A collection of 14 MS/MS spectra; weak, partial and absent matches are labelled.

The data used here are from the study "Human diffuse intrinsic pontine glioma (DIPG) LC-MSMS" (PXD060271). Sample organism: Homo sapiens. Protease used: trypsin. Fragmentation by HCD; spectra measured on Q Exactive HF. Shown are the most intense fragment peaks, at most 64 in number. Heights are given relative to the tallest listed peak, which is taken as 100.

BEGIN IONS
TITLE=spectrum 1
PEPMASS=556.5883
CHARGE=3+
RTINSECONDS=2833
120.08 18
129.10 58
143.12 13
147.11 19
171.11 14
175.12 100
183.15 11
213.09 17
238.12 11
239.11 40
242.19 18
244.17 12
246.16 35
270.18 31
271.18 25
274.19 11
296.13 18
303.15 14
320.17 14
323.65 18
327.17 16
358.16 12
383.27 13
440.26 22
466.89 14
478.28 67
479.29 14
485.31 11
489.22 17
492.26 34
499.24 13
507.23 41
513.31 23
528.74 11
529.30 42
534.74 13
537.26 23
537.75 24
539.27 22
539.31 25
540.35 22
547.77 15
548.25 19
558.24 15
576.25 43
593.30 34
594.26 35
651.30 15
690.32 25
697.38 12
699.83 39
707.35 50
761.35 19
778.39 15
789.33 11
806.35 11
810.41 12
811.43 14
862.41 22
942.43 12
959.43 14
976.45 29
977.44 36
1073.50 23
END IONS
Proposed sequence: unassigned

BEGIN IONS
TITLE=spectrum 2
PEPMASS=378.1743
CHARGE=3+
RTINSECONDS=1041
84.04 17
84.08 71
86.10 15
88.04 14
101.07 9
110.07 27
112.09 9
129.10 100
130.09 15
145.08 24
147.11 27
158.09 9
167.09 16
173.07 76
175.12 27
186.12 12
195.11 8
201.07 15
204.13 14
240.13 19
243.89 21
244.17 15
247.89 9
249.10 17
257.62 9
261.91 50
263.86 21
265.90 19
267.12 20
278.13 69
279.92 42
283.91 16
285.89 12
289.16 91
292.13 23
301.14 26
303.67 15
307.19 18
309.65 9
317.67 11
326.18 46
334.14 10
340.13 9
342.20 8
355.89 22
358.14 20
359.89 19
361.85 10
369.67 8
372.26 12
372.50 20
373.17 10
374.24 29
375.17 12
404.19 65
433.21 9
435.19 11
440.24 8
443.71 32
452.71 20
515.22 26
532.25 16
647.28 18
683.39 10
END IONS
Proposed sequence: M[Oxidation]VE[Dehydrated]KDQDGGR
Estimated confidence: high, 85%
Modified residues: oxidation on M1 and dehydration on E3 | Error: +2.8 ppm | Matched intensity: 35% | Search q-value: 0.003
Annotation: 84.04 -> immonium Q-NH3, 84.08 -> immonium K-NH3, 88.04 -> immonium D, 101.07 -> immonium Q, 112.09 -> immonium R-NH3, 158.09 -> y1-NH3, 175.12 -> y1, 257.62 -> y5-H2O++, 289.16 -> y3, 292.13 -> b5-H2O++, 301.14 -> b5++, 340.13 -> b3-H2O, 358.14 -> b3, 372.50 -> p-NH3+++, 404.19 -> y4, 435.19 -> y8-NH3++, 443.71 -> y8++, 515.22 -> y5-NH3, 532.25 -> y5, 647.28 -> y6

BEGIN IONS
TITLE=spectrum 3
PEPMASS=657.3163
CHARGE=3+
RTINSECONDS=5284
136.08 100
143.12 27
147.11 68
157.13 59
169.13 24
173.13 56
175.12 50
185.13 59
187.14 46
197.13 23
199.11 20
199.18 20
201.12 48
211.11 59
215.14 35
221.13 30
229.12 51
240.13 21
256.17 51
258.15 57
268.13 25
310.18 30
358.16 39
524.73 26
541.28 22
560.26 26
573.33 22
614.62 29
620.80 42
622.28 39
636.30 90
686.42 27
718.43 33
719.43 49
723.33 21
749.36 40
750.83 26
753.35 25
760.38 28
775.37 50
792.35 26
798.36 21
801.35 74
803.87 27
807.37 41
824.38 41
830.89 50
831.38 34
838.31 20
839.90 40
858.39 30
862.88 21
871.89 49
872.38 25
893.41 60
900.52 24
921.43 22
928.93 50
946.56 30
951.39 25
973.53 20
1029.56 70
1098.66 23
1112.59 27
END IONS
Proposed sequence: LAALPENPPAIDWAYYK plus a calcium ion in place of two protons (+37.947 Da), site not determined
Estimated confidence: very low, 30%
Annotation: 136.08 -> immonium Y, 147.11 -> y1, 157.13 -> a2, 185.13 -> b2, 256.17 -> b3, 310.18 -> y2, 622.28 -> y10-H2O++, 792.35 -> y13-H2O++, 801.35 -> y13++, 893.41 -> y15++, 928.93 -> y16++

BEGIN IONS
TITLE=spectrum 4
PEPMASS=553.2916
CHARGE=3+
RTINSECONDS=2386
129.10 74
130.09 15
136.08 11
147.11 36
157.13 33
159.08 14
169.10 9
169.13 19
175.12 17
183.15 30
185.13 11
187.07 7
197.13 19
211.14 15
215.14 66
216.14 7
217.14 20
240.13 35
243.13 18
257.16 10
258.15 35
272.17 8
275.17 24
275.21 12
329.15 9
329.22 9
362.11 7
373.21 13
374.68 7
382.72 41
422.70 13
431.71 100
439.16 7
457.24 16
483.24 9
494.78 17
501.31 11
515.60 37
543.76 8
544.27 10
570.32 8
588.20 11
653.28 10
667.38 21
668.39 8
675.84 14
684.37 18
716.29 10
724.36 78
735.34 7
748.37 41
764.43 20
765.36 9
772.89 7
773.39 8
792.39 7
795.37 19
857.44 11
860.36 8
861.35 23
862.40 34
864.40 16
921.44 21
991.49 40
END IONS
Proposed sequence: no reliable match

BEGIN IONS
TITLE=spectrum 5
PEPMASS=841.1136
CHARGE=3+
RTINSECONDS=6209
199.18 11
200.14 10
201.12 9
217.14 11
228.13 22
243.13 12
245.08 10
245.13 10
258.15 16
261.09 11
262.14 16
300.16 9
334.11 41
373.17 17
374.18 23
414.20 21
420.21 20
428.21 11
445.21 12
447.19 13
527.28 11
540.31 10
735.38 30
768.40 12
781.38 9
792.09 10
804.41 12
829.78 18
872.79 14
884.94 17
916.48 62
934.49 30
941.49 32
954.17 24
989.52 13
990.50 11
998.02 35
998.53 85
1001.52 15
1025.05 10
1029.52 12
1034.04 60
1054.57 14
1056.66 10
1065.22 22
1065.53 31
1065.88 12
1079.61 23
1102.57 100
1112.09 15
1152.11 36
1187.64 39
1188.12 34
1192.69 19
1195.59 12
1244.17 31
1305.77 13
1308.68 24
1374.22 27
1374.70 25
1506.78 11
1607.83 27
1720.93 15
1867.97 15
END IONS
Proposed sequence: no confident match

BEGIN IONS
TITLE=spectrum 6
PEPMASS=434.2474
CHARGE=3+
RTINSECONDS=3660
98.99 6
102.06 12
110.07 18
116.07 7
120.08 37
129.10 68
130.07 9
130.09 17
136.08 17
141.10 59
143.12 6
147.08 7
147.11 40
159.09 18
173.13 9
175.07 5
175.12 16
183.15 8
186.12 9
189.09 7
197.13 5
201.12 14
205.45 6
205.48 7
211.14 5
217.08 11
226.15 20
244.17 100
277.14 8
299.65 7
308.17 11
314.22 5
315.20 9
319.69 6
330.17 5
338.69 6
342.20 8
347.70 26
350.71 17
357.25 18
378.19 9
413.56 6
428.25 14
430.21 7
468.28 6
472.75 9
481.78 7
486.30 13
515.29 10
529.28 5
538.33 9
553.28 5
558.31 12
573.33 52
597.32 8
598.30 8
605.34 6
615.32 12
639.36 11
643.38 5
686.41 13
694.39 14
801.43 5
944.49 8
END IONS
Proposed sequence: [Carbamidomethyl]-KKWDLSELPK
Estimated confidence: moderate, 75%
Competing matches: K[Carbamidomethyl]KWDLSELPK [very low, 10%]
Annotation (top candidate): 102.06 -> immonium E, 129.10 -> y1-H2O, 130.09 -> y1-NH3, 147.11 -> y1, 159.09 -> immonium W, 173.13 -> internal-LS-CO, 183.15 -> internal-LP-CO, 186.12 -> b1, 189.09 -> internal-SE-CO, 201.12 -> internal-LS, 211.14 -> internal-LP, 217.08 -> internal-SE, 226.15 -> y2-H2O, 244.17 -> y2, 299.65 -> b4-NH3++, 308.17 -> b4++, 314.22 -> b2, 330.17 -> internal-LSE, 357.25 -> y3, 428.25 -> p-H2O+++, 430.21 -> internal-KWD, 468.28 -> y4-H2O, 472.75 -> b7++, 486.30 -> y4, 529.28 -> b8++, 558.31 -> y9++, 573.33 -> y5, 597.32 -> b4-H2O, 598.30 -> b4-NH3, 615.32 -> b4, 686.41 -> y6, 801.43 -> y7, 944.49 -> b7

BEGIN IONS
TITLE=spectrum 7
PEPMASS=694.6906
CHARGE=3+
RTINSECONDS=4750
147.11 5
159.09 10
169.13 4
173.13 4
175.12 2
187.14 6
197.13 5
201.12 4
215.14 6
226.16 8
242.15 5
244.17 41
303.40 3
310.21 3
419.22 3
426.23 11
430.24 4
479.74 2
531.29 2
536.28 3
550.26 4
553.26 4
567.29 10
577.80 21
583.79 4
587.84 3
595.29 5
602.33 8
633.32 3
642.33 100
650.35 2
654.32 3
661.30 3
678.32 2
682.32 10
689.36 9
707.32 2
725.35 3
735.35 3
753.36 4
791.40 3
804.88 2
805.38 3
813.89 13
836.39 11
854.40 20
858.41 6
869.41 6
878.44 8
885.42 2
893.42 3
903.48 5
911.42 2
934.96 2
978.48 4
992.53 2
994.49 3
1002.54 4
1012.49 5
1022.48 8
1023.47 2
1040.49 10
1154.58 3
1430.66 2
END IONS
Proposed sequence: LTLQPVDNSTISLQMGTNK with a sodium ion in place of a proton (+21.982 Da); the site is not settled
Estimated confidence: high, 90%
Annotation: 147.11 -> y1, 187.14 -> a2, 197.13 -> b2-H2O, 215.14 -> b2, 310.21 -> b3-H2O, 419.22 -> y4, 550.26 -> y5, 661.30 -> y6-NH3, 678.32 -> y6, 707.32 -> y13-NH3++, 805.38 -> y15-NH3++, 813.89 -> y15++, 869.41 -> y16-NH3++, 878.44 -> y8, 1430.66 -> y13

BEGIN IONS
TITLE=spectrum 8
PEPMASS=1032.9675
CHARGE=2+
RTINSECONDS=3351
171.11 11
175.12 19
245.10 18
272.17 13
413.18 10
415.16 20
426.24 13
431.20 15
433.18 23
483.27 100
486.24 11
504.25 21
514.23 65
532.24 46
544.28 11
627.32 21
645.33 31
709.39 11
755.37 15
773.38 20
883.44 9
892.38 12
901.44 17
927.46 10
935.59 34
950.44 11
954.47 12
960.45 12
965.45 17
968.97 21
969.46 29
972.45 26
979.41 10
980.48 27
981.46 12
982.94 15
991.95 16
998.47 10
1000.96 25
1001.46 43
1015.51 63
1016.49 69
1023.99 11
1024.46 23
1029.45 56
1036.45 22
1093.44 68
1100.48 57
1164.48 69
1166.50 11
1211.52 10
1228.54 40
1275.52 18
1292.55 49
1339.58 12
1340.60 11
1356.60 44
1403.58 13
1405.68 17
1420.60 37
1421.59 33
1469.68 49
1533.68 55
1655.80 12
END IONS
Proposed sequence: TPM[Oxidation]SVLQQAGGSMM[Dioxidation]DGPGPR
Estimated confidence: low, 50%
Competing matches: TPM[Oxidation]SVLQQAGGSM[Dioxidation]MDGPGPR [low, 40%]
Annotation (top candidate): 171.11 -> a2, 175.12 -> y1, 245.10 -> internal-PM[Oxidation], 272.17 -> y2, 415.16 -> b4-H2O, 426.24 -> y4, 431.20 -> internal-PM[Oxidation]SV, 433.18 -> b4, 483.27 -> y5, 504.25 -> a5, 514.23 -> b5-H2O, 532.24 -> b5, 544.28 -> internal-PM[Oxidation]SVL, 627.32 -> b6-H2O, 645.33 -> b6, 709.39 -> b7-CH4SO, 755.37 -> b7-H2O, 773.38 -> b7, 883.44 -> b8-H2O, 892.38 -> y8, 901.44 -> b8, 954.47 -> b9-H2O, 979.41 -> y9, 1000.96 -> p-CH4SO++, 1001.46 -> p-CH4SO++ M+1, 1024.46 -> p-NH3++, 1093.44 -> y11, 1164.48 -> y12, 1275.52 -> y13-NH3, 1292.55 -> y13, 1403.58 -> y14-NH3, 1420.60 -> y14, 1533.68 -> y15

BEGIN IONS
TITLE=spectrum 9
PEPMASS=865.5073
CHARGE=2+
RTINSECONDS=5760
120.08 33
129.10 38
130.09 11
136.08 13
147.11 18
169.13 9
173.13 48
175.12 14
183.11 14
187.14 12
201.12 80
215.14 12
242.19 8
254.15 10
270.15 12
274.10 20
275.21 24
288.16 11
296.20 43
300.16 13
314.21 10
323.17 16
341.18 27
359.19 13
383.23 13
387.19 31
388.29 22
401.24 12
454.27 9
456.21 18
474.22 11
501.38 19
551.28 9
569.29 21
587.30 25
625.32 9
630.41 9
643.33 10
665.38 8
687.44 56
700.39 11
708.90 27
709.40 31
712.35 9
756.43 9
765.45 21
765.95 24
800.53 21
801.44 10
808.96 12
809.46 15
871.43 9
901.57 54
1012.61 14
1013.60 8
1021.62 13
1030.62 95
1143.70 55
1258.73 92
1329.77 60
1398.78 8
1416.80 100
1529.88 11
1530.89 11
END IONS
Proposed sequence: LSISADIETIGEILKK
Estimated confidence: very high, 99%
Modified residues: none | Error: +7.4 ppm | Matched intensity: 81% | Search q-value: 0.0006 | Cleavage: one end was not made by the enzyme
Annotation: 129.10 -> y1-H2O, 130.09 -> y1-NH3, 147.11 -> y1, 173.13 -> a2, 183.11 -> b2-H2O, 187.14 -> internal-TI-CO, 201.12 -> b2, 215.14 -> internal-TI, 242.19 -> internal-LK, 270.15 -> internal-SIS-H2O, 274.10 -> internal-SAD, 275.21 -> y2, 288.16 -> internal-SIS, 296.20 -> b3-H2O, 300.16 -> internal-ADI, 314.21 -> b3, 359.19 -> internal-SISA, 383.23 -> b4-H2O, 387.19 -> internal-ISAD, 388.29 -> y3, 401.24 -> b4, 454.27 -> b5-H2O, 501.38 -> y4, 569.29 -> b6-H2O, 587.30 -> b6, 665.38 -> y12++, 687.44 -> y6, 700.39 -> b7, 708.90 -> y13++, 709.40 -> y13++ M+1, 800.53 -> y7, 808.96 -> y15++, 809.46 -> y15++ M+1, 901.57 -> y8, 1012.61 -> y9-H2O, 1030.62 -> y9, 1143.70 -> y10, 1258.73 -> y11, 1329.77 -> y12, 1398.78 -> y13-H2O, 1416.80 -> y13, 1529.88 -> y14, 1530.89 -> y14 M+1

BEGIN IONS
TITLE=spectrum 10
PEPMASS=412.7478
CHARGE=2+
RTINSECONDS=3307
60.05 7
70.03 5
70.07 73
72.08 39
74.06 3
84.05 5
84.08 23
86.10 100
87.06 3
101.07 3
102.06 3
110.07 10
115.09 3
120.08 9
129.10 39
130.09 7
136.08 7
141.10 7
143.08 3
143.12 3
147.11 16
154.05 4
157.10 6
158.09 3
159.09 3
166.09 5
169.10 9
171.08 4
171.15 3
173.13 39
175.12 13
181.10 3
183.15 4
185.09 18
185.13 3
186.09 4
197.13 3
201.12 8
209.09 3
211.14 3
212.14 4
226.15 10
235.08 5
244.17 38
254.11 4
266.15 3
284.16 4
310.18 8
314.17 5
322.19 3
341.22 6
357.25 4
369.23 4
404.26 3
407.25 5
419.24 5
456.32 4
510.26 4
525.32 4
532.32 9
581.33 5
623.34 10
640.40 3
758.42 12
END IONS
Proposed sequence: SPST[Dehydrated]LLPK
Estimated confidence: low, 60%
Competing matches: SPS[Dehydrated]TLLPK [very low, 30%]
Annotation (top candidate): 60.05 -> a1, 70.07 -> immonium P, 84.08 -> immonium K-NH3, 86.10 -> immonium L/I, 129.10 -> y1-H2O, 130.09 -> y1-NH3, 143.08 -> internal-ST[Dehydrated]-CO, 147.11 -> y1, 157.10 -> a2, 171.08 -> internal-ST[Dehydrated], 183.15 -> internal-LP-CO, 185.09 -> b2, 197.13 -> internal-T[Dehydrated]L, 211.14 -> internal-LP, 226.15 -> y2-H2O, 244.17 -> y2, 254.11 -> b3-H2O, 266.15 -> internal-ST[Dehydrated]L-H2O, 284.16 -> internal-ST[Dehydrated]L, 357.25 -> y3, 369.23 -> y7++, 581.33 -> b6, 640.40 -> y6

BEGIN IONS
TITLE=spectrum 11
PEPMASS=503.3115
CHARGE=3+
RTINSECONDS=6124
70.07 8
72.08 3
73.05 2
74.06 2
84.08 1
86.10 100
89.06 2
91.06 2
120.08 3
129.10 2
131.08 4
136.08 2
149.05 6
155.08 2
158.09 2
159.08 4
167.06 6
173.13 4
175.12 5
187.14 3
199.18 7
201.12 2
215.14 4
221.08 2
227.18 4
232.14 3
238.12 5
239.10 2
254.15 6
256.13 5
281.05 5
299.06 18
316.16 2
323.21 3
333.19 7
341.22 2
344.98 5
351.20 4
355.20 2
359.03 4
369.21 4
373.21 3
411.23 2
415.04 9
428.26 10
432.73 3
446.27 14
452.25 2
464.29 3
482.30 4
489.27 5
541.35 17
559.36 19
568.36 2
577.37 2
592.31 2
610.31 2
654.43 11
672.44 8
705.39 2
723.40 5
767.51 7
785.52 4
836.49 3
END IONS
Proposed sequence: unassigned

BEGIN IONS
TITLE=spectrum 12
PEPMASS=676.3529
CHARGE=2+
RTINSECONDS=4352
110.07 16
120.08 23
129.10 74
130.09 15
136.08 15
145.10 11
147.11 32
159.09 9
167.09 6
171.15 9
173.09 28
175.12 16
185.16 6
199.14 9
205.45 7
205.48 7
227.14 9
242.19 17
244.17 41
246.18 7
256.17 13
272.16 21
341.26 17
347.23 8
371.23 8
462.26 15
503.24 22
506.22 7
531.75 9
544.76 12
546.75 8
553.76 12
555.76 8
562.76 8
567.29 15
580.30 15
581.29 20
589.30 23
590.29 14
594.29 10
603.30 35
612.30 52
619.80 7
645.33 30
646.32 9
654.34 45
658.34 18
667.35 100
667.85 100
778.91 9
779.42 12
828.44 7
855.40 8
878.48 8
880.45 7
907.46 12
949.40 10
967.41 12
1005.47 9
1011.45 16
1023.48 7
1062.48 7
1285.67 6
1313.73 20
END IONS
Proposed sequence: LKVPEWVDTVK plus a calcium ion in place of two protons (+37.947 Da), site not determined
Estimated confidence: high, 90%
Annotation: 129.10 -> y1-H2O, 130.09 -> y1-NH3, 147.11 -> y1, 159.09 -> immonium W, 242.19 -> b2, 246.18 -> y2, 272.16 -> y5-H2O++, 341.26 -> b3, 347.23 -> y3, 462.26 -> y4, 503.24 -> b8++, 506.22 -> y8++, 544.76 -> b9-H2O++, 546.75 -> y9-H2O++, 553.76 -> b9++, 555.76 -> y9++, 594.29 -> b10-H2O++, 603.30 -> b10++, 619.80 -> y10++, 667.35 -> p-H2O++, 667.85 -> p-NH3++, 1005.47 -> b8, 1011.45 -> y8

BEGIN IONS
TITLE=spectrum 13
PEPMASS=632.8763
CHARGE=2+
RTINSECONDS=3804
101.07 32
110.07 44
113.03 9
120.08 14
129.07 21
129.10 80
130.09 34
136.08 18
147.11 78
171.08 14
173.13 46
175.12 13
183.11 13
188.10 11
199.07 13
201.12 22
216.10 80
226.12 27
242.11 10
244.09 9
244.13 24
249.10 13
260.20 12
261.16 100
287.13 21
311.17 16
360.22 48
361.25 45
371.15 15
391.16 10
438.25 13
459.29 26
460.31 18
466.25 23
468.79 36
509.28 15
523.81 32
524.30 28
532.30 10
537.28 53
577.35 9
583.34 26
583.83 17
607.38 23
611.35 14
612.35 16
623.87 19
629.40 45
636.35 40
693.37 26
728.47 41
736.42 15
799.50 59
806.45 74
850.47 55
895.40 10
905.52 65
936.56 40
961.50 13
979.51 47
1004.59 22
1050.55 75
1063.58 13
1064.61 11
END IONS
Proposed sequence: VTQHAVGIVVNK
Estimated confidence: very high, 99%
Modified residues: none | Error: +6.4 ppm | Matched intensity: 62% | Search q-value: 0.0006 | Cleavage: one end was not made by the enzyme
Annotation: 101.07 -> immonium Q, 110.07 -> immonium H, 129.10 -> y1-H2O, 130.09 -> y1-NH3, 147.11 -> y1, 173.13 -> a2, 183.11 -> b2-H2O, 201.12 -> b2, 244.13 -> y2-NH3, 261.16 -> y2, 311.17 -> b3-H2O, 360.22 -> y3, 438.25 -> a4, 459.29 -> y4, 466.25 -> b4, 468.79 -> y9++, 509.28 -> a5, 524.30 -> y10-NH3++, 537.28 -> b5, 583.34 -> y11++, 623.87 -> p-H2O++, 629.40 -> y6, 636.35 -> b6, 693.37 -> b7, 728.47 -> y7, 799.50 -> y8, 806.45 -> b8, 905.52 -> b9, 936.56 -> y9, 1004.59 -> b10, 1064.61 -> y10

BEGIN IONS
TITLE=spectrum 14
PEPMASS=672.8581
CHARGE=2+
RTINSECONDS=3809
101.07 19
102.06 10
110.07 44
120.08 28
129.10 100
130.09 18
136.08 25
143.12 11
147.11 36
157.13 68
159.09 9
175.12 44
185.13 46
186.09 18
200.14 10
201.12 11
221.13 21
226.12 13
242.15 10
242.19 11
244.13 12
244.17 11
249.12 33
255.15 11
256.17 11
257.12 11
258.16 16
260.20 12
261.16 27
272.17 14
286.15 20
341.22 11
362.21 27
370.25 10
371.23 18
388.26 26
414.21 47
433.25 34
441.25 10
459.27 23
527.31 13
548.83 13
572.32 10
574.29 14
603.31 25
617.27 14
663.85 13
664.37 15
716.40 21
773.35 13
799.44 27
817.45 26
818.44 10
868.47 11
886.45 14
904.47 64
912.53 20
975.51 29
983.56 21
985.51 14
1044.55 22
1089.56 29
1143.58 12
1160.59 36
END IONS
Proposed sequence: AIANASTLAEVER
Estimated confidence: very high, 99%
Modified residues: none | Error: -2.1 ppm | Matched intensity: 34% | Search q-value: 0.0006 | Cleavage: one end was not made by the enzyme
Annotation: 102.06 -> immonium E, 157.13 -> a2, 175.12 -> y1, 185.13 -> b2, 256.17 -> b3, 257.12 -> internal-ANA, 286.15 -> y2-H2O, 441.25 -> b5, 603.31 -> y5, 663.85 -> p-H2O++, 716.40 -> y6, 799.44 -> y7-H2O, 817.45 -> y7, 904.47 -> y8, 975.51 -> y9, 1089.56 -> y10, 1160.59 -> y11